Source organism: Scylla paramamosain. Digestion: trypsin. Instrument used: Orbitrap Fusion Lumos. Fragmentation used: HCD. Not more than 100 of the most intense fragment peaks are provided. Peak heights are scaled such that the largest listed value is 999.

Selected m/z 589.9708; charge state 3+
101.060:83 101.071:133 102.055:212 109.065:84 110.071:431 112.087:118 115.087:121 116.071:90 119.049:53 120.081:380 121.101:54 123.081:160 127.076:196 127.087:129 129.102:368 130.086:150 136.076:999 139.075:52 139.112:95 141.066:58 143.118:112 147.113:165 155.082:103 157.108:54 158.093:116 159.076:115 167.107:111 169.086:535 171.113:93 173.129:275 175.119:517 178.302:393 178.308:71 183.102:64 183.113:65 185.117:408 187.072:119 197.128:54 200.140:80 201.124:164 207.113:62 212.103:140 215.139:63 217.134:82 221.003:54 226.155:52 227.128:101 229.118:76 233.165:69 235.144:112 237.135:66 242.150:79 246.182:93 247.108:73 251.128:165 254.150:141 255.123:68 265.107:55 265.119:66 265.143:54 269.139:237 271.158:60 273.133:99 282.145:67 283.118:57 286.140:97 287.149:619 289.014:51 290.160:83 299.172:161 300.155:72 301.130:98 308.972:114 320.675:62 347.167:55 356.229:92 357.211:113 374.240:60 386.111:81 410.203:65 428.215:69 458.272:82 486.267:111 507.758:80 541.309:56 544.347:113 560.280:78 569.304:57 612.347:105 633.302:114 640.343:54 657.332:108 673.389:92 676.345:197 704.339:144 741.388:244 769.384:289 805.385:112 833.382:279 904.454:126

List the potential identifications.
SIREM[Oxidation]AEYVEGIQVK, probability 0.99

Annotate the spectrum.
imm Q at 101.071, imm E at 102.055, imm R-NH3 at 112.087, y1-H2O at 129.102, y1-NH3 at 130.086, imm Y at 136.076, y1 at 147.113, a2 at 173.129, b2-H2O at 183.113, b2 at 201.124, y2 at 246.182, internal-EGI-H2O at 282.145, internal-VEG at 286.140, internal-GIQ at 299.172, internal-EGI at 300.155, y3-H2O at 356.229, y3-NH3 at 357.211, y3 at 374.240, internal-EGIQ at 428.215, a4 at 458.272, b4 at 486.267, y5 at 544.347, b5-CH4SO at 569.304, b5 at 633.302, b6-CH4SO at 640.343, y6 at 673.389, a6 at 676.345, b6 at 704.339, b7-CH4SO at 769.384, a7 at 805.385, b7 at 833.382